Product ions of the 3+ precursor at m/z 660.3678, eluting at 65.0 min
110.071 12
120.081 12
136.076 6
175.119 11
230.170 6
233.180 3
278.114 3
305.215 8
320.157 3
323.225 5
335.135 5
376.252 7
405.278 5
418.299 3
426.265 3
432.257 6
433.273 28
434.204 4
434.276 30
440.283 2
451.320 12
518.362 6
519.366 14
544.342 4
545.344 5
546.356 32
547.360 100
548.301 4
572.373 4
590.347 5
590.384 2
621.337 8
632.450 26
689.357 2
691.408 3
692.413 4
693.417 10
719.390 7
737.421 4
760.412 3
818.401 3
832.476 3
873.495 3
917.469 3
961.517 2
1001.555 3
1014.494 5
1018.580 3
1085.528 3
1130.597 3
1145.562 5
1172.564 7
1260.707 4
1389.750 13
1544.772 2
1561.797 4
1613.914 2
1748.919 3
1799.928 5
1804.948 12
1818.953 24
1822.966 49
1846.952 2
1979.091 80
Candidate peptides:
* (tmtpro)-LGDELEQIRPSVYR: 0.90
Modifications: a TMTpro tag on the N-terminus; Theoretical neutral mass: 1978.0808 Da; Error: +0.4 ppm; Bonds covered: 7 of 13; Observed mass: 1978.082 Da
Explained peaks: 136.076 imm Y, 175.119 y1+, 305.215 tag ion, 418.299 b1+, 590.347 b3+, 621.337 y5+, 719.390 b4+, 760.412 y6-NH3+, 832.476 b5+, 873.495 y7-NH3+, 961.517 b6+, 1001.555 y8-NH3+, 1018.580 y8+, 1130.597 y9-NH3+, 1260.707 y10+, 1389.750 y11+, 1544.772 y13-NH3+, 1561.797 y13+, 1979.091 precursor+

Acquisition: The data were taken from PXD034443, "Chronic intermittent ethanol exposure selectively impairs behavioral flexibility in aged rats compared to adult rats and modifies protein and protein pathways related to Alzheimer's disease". Sampled organism(s): Rattus norvegicus. Experimental condition: material: hippocampus; time: young adult (8 weeks old at start); tmt mix: ethanol gavage and water gavage rats; fraction: 22. Digestion was done with trypsin. Recorded on Q Exactive HF.